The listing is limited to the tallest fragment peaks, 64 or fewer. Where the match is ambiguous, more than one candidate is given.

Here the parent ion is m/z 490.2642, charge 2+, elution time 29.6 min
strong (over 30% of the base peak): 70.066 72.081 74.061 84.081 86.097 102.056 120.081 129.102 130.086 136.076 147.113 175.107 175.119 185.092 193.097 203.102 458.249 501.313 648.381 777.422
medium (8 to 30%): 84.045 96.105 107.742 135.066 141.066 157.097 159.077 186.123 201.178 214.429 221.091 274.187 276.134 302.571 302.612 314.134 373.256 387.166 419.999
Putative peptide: TTEFQVVR
Confidence in the match: confident
PTMs: none
Precursor error: +0.4 ppm
Intensity explained: 49%
Bonds covered: 6 of 7
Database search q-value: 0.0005
Neutral mass: 978.514 Da
Residues the ladder does not order: none
Peak annotations: 175.119 -> y1 +R, 274.187 -> y2 +V, 373.256 -> y3 +V, 501.313 -> y4 +Q, 648.381 -> y5 +F, 777.422 -> y6 +E, 203.102 -> b2 +TT, 185.092 -> b2-H2O, 314.134 -> b3-H2O, 74.061 -> a1, 175.107 -> a2, 276.134 -> internal-FQ, 72.081 -> imm V, 84.045 -> imm E-H2O, 102.056 -> imm E, 120.081 -> imm F

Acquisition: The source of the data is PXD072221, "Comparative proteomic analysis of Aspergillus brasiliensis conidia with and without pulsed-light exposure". Organism of origin: Aspergillus brasiliensis CBS 101740. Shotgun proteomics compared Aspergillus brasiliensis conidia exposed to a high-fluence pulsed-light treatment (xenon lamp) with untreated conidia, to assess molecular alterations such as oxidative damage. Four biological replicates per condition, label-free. Conditions of this sample: strain: CBS 101740; material: conidia; treatment: untreated control; dose: 0 J/cm2. Proteins were digested with trypsin. Tandem mass spectra were obtained on Q Exactive HF.